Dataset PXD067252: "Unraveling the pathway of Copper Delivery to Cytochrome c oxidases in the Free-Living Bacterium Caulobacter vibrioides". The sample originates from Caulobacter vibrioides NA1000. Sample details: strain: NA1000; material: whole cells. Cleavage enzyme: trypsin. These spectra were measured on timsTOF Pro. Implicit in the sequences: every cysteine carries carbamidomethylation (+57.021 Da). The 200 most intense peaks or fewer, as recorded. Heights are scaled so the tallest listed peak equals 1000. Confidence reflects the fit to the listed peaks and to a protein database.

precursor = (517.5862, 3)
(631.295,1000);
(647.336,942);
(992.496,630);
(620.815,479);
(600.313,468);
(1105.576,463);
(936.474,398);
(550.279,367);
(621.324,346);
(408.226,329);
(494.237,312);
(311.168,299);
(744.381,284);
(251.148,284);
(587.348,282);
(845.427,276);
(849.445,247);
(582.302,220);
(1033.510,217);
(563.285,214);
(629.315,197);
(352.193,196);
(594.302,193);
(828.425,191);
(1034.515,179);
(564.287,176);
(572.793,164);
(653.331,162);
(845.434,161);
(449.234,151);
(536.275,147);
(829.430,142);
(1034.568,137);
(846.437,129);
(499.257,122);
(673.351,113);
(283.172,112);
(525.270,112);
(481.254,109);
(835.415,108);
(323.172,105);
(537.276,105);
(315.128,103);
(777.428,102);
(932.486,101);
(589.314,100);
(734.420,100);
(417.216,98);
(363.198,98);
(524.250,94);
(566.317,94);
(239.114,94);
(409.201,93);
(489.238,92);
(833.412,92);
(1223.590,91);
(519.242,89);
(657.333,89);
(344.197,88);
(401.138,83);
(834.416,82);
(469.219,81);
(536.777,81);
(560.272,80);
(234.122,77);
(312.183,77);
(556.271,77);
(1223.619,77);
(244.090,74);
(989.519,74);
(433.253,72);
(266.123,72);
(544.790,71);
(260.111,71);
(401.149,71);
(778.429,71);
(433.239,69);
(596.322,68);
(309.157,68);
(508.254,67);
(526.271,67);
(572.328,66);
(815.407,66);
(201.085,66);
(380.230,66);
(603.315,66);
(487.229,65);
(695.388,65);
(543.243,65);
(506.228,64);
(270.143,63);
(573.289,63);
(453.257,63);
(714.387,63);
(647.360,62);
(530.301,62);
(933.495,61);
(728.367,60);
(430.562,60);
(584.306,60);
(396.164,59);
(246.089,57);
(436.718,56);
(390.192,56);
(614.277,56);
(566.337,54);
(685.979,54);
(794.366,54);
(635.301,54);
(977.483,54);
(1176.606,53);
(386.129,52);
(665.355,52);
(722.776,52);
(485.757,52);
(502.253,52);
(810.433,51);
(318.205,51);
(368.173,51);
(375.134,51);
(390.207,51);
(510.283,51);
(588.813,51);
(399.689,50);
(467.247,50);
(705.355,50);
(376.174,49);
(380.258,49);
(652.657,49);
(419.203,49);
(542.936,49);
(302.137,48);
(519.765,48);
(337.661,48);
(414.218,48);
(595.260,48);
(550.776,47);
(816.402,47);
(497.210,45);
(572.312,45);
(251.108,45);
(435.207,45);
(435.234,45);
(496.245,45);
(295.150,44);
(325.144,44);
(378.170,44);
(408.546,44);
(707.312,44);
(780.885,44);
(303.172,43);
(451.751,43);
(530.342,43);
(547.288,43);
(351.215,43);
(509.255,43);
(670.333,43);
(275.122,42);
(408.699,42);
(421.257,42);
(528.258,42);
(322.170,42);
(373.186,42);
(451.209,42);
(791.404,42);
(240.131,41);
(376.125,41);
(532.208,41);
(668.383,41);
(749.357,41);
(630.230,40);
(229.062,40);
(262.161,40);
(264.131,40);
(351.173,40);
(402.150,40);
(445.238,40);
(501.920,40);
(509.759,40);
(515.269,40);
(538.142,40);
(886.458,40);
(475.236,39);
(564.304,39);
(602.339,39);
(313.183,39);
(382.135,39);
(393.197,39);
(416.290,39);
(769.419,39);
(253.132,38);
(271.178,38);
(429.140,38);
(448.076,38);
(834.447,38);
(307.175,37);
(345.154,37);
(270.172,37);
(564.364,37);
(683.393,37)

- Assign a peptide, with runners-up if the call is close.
  * MNEALFTIHMTSR	secure, 99%

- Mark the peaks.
  631.30 [y5], 992.50 [y8], 1105.58 [y9], 494.24 [y4], 744.38 [y6], 845.43 [y7], 653.33 [y11^2], 846.44 [y7 iso1], 315.13 [internal NEA], 363.20 [y3], 246.09 [b2], 1176.61 [y10], 375.13 [b3], 588.81 [y10^2], 229.06 [b2-17], 429.14 [b4-17]

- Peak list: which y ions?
  y3, y4, y5, y6, y7, y8, y9, y10 and y11.

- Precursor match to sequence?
  Theoretical m/z 517.5866; mass error -0.9 ppm.